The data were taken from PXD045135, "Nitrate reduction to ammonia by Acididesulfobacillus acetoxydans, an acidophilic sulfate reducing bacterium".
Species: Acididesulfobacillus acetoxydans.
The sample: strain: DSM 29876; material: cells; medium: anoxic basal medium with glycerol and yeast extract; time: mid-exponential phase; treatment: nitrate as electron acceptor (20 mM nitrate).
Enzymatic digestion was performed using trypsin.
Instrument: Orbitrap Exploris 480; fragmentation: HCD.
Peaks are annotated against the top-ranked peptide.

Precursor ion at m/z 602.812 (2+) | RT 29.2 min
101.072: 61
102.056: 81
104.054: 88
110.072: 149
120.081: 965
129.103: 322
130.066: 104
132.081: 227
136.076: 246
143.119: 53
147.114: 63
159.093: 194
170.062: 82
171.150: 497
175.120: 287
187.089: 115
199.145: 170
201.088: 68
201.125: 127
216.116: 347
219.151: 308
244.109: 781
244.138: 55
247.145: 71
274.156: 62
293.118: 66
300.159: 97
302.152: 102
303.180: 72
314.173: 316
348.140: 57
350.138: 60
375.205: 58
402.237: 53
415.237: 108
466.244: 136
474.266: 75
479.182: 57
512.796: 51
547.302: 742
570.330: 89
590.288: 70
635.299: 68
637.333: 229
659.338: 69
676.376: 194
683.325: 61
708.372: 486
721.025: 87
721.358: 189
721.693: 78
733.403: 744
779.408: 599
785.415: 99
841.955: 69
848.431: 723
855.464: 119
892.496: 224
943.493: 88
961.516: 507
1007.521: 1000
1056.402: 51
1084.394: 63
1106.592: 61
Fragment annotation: [(244.109, "b2+"), (733.403, "y6+"), (848.431, "y7+"), (961.516, "y8+"), (216.116, "a2+"), (175.120, "y1+"), (136.076, "Imm-Y"), (676.376, "y5+"), (159.093, "Imm-W"), (466.244, "y3+"), (303.180, "y2+"), (101.072, "Imm-Q")]
Likeliest peptide: GWLDGPIYQR, 0.99
Modified residues: none; Molecular formula: C56H81N15O15; Cleavages seen: 7 of 9; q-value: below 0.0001; Organism: Acididesulfobacillus acetoxydans; Order taken from the database: G1-W2, P6-I7
Likely interfering peptide: VVDLAAYVAER, charge 2, m/z 603.33; its peaks: b2+ 199.145, b3+ 314.173, y4+ 474.266, y5+ 637.333, y6+ 708.372, y7+ 779.408, y8+ 892.496, y9+ 1007.521, y10+ 1106.592